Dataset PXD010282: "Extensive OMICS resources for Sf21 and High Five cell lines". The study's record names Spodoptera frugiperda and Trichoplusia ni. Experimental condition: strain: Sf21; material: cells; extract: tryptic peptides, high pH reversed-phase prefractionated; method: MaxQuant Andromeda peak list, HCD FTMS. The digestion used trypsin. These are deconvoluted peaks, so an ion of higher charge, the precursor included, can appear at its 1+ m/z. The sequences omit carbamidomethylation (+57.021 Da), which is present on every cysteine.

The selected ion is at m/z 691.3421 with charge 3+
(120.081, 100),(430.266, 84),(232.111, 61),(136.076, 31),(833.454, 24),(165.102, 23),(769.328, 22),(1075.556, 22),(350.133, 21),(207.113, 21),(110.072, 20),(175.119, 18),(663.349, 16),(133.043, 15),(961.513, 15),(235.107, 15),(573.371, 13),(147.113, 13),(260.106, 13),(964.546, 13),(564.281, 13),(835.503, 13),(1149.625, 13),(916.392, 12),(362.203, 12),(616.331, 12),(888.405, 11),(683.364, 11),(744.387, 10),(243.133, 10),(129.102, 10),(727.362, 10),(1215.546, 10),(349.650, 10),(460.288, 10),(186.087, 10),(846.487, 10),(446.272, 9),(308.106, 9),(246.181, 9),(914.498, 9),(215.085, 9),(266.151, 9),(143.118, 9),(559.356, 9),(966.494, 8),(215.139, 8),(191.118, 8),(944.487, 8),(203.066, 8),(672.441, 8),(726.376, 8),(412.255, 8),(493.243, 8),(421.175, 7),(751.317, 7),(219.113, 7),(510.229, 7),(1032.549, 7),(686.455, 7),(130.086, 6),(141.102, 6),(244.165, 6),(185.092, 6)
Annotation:
* 147.113 = y1 +K
* 246.181 = y2 +V
* 430.266 = y4 +PS
* 616.331 = y6 +AD
* 744.387 = y7 +Q
* 914.498 = y9 +GL
* 260.106 = b2 +CV
* 349.650 = b6^2
* 769.328 = b7 +A
* 916.392 = b8 +F
* 1215.546 = b11 +LEG
* 129.102 = y1-H2O
* 130.086 = y1-NH3
* 412.255 = y4-H2O
* 726.376 = y7-H2O
* 727.362 = y7-NH3
* 751.317 = b7-H2O
* 133.043 = a1
* 232.111 = a2
* 888.405 = a8
* 185.092 = PS internal
* 191.118 = AF-CO internal
* 215.139 = LE-CO internal
* 219.113 = AF internal
* 243.133 = LE internal
* 110.072 = immonium H
* 120.081 = immonium F
Proposed peptide: CVETAHAFLEGLQADPSVK - 99%
Modified residues: only the fixed ones; Chemical formula: C90H142N24O30S; Monoisotopic mass: 2071.0044 Da; Mass error: +0.0 ppm; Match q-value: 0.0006; Order taken from the database: C1-V2, E3-H6, L9-E10, A14-D15, P16-S17